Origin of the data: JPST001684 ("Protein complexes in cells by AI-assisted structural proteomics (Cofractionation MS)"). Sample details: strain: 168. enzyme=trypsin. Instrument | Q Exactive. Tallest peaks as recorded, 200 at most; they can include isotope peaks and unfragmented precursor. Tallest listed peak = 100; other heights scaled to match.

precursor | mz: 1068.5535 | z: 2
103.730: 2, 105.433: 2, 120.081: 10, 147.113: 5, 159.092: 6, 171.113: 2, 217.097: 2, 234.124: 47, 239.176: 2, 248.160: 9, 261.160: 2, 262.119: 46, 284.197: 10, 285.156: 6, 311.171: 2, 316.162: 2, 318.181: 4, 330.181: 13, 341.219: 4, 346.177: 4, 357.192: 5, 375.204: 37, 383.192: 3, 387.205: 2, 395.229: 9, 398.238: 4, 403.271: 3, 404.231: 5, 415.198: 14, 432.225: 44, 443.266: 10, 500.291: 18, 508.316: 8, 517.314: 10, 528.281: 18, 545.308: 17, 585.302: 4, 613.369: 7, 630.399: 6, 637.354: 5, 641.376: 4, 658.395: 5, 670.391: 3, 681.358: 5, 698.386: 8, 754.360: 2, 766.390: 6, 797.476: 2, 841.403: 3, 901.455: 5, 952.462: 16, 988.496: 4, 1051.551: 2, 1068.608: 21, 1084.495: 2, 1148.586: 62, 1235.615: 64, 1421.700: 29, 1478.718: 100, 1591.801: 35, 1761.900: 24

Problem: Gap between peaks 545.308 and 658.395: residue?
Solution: The step is 113.087; leucine or isoleucine (L/I) has residue mass 113.084 and matches it.

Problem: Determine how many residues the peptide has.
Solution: The peptide is 19 residues long.

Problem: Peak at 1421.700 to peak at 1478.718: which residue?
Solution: Between the peaks lies a gap of 57.018, matching glycine (G), for which the residue mass is 57.021.

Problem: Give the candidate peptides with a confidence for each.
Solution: NFIGLLGWSPVGEEELFTK
Reliability: 99%

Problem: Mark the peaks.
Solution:
F immonium: 120.08
y1: 147.11
W immonium: 159.09
int IG: 171.11
a2: 234.12
y2: 248.16
int FI: 261.16
b2: 262.12
int IGL: 284.20
int FIG: 318.18
int GLLG: 341.22
b3-H2O: 357.19
b3: 375.20
int PVGE: 383.19
y3: 395.23
a4: 404.23
b4-NH3: 415.20
b4: 432.23
y4: 508.32
a5: 517.31
b5-NH3: 528.28
b5: 545.31
a6: 630.40
y5: 637.35
b6: 658.40
b7-NH3: 698.39
y8: 952.46
y10: 1148.59
y11: 1235.62
y12: 1421.70
y13: 1478.72
y14: 1591.80
y16: 1761.90

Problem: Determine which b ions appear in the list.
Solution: b2, b3, b4, b5 and b6.

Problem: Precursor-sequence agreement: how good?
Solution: Expected m/z 1068.5542; deviation -0.7 ppm.

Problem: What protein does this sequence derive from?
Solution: Glutamate--tRNA ligase (gltX, P22250), residues 279 to 297.